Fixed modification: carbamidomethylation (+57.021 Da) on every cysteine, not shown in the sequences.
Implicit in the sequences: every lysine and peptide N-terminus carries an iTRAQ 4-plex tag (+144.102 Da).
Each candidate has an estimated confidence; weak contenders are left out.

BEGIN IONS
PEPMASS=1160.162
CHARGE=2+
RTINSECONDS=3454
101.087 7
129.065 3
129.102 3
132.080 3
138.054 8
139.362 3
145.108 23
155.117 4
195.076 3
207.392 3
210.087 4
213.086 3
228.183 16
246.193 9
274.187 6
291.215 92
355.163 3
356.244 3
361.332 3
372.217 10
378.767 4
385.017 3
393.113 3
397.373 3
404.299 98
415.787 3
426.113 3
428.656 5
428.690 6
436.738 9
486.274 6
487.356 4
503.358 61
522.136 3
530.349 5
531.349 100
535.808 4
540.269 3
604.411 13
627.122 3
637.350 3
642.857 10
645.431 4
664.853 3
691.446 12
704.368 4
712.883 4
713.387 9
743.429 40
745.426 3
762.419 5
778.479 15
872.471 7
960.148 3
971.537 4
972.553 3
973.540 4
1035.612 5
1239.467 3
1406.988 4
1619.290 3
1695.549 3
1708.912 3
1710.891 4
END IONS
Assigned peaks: y_1 +K (291.215), y_2 +L (404.299), y_4 +TV (604.411), y_5 +S (691.446), y_6 +S (778.479), y_9 +GTV (1035.612), b_3 +GGK (531.349), b_5 +PD (743.429), b_6 +E (872.471), b_7 +V (971.537), b_10++ +VVD (642.857), y_1-NH3 (274.187), b_12-H2O++ (712.883), b_13-H2O++ (762.419), int(PD) (213.086), int(PDEVV) (540.269), whole tag (145.108)
Match: GGKPDEVVVDGTVSSTVLK, probability 99%
Explained intensity: 62%
Bond coverage: 10 of 18
Order not fixed by the main ion series: G1-K3, P4-D5, V8-D10, G11-V13, T16-V17

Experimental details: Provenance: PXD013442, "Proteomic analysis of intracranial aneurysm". Sampled organism(s): Homo sapiens. Recorded for this sample: material: brain vessel tissue; groups in itraq mix: control and three intracranial aneurysm subgroups (pooled). Cleaved with trypsin. The peptide ions were fragmented by HCD; the mass spectrometer was LTQ Orbitrap.